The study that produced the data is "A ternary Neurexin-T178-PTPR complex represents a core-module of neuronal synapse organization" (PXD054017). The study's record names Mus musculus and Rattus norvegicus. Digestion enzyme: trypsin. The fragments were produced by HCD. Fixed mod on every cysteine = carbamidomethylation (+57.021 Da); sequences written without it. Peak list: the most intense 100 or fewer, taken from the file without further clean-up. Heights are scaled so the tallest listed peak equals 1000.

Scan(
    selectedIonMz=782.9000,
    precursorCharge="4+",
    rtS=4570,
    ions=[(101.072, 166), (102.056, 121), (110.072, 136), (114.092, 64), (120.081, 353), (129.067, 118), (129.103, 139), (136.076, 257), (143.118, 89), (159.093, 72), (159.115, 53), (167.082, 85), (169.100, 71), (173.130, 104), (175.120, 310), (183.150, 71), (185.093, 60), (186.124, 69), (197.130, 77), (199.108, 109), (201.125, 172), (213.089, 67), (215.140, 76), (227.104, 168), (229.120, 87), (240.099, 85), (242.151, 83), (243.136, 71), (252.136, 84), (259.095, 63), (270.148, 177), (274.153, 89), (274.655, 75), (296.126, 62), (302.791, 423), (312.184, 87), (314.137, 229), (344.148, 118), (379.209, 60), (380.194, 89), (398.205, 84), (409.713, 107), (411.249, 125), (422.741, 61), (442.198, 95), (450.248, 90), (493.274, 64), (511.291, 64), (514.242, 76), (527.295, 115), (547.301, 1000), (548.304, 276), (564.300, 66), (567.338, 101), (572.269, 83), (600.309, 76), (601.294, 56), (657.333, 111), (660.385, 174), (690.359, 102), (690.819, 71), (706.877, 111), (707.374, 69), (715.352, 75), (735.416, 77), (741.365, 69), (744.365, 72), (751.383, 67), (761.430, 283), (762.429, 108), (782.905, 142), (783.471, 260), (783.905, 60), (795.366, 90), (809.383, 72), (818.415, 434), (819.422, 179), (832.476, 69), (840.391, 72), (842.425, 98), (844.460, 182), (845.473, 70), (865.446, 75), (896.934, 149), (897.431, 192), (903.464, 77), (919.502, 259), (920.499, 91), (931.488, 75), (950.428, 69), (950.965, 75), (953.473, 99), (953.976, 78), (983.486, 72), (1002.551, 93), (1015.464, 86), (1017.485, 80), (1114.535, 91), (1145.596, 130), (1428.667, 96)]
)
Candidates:
* LSEEELKQLENVLDDLDPESATLPAGFR, probability 90%
Calculated mass: 3127.5561 Da
Precursor mass error: +4.7 ppm
Explained intensity: 38%
Measured neutral mass: 3127.571 Da
Stretches of unproven order: L1-S2, E3-E10, L13-D17, P18-E19, G26-F27
Annotation:
mz,ion
101.07,imm(Q)
102.06,imm(E)
120.08,imm(F)
173.13,a2
175.12,y1
201.13,b2
274.15,y5 2+
296.13,int PES-H2O
314.14,int PES
344.15,int LDD
379.21,y3
450.25,y4
547.30,y5
548.30,y5 isotope
564.30,y11-H2O 2+
600.31,b10 2+
657.33,b11 2+
660.39,y6
706.88,b12 2+
707.37,b12 2+ isotope
761.43,y7
762.43,y7 isotope
832.48,y8
919.50,y9
920.50,y9 isotope
983.49,b17-H2O 2+
1145.60,y11